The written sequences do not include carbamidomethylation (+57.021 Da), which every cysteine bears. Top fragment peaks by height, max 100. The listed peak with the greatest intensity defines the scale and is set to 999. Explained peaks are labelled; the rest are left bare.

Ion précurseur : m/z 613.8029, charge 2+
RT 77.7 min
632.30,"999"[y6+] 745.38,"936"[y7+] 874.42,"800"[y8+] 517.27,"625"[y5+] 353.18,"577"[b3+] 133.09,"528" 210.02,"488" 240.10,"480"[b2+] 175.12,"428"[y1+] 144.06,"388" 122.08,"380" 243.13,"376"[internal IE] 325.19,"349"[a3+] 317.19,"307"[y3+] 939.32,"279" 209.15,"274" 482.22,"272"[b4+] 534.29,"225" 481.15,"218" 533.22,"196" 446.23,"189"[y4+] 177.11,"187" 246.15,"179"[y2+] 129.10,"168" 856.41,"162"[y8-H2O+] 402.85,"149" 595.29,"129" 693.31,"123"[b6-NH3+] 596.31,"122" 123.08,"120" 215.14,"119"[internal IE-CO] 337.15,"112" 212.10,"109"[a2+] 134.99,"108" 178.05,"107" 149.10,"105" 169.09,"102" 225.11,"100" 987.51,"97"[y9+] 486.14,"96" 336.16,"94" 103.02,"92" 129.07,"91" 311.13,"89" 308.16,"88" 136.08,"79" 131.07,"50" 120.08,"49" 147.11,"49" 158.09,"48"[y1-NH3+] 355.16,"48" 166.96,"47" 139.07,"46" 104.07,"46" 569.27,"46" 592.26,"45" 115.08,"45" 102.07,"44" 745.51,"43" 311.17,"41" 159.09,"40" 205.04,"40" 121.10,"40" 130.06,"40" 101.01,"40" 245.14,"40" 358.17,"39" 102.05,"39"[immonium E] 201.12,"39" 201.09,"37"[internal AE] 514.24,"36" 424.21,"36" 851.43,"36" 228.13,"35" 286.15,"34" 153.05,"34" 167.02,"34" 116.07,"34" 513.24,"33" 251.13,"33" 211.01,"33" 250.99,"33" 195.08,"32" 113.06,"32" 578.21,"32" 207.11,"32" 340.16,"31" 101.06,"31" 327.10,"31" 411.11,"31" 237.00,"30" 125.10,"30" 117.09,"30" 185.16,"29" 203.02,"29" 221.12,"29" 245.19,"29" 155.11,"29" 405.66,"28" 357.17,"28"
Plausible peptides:
* [Gln->pyro-Glu]-QQIELDAEAAR - 99%
Calculated mass: 1225.5939 Da; Precursor mass error: -2.1 ppm; Explained intensity: 51%; Backbone bonds with an ion: 9 of 10; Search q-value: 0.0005; Neutral mass: 1225.591 Da; Order not shown by the fragments: Q1-Q2

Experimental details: Derived from Vibrio cholerae O1 biovar El Tor str. N16961. Conditions of this sample: material: cell lysate immunoprecipitate; genotype: wild type with SPA-tagged vcdP over-expression plasmid; treatment: anti-FLAG pull-down; medium: LB; time: mid-log phase. Enzyme: trypsin. Setup: Q Exactive Plus, HCD.